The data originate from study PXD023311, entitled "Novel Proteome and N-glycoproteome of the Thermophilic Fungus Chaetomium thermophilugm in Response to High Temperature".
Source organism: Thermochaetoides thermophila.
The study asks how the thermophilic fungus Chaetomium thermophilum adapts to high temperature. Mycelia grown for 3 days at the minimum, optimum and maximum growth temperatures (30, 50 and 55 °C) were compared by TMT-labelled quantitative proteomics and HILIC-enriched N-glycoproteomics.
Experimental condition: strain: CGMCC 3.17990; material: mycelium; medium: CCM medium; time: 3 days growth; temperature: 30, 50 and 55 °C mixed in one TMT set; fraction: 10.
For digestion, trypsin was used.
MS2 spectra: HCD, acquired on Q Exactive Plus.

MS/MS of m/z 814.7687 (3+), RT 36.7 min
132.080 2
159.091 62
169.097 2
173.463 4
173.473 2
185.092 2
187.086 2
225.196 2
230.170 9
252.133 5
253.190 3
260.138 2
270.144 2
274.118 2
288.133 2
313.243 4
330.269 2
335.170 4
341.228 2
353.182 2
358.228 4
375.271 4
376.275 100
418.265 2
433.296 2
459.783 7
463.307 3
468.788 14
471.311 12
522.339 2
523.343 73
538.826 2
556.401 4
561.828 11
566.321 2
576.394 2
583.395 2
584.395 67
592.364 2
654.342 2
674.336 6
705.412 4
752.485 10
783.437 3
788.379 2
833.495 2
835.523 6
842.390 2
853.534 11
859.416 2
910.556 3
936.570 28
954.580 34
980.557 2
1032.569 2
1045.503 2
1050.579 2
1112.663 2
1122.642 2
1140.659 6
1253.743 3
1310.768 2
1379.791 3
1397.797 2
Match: [+229.1629]-QLIPATTWLGSWANC[+47.9847]FK[+229.1629]
Conf.: 0.90
Mods: a TMT 6/10/11-plex tag on the N-terminus, trioxidation on C15 and a TMT 6/10/11-plex tag on K17 | Calculated mass: 2441.2819 Da | Error: +1.0 ppm | Intensity explained: 82% | From protein: Putative transporter protein (CTHT_0019260, G0S312) | Residues: 397-413 | Taxon: Chaetomium thermophilum | Neutral mass: 2441.284 Da | Residues the ladder does not order: P4-A5
Ion assignments:
y1: 376.275
y2: 523.343
y3: 674.336
y4: 788.379
y5: 859.416
y6: 1045.503
b1: 358.228
b2: 471.311
b3: 584.395
b5: 752.485
b6: 853.534
b7: 954.580
b8: 1140.659
b9: 1253.743
b10: 1310.768
b11: 1397.797
y5-NH3: 842.390
b6-H2O: 835.523
b7-H2O: 936.570
b8-H2O: 1122.642
b11-H2O: 1379.791
a3: 556.401
a8: 1112.663
internal PA: 169.097
internal PAT-H2O: 252.133
internal TW-CO: 260.138
internal PAT: 270.144
internal SW: 274.118
internal TW: 288.133
immonium W: 159.091
intact tag: 230.170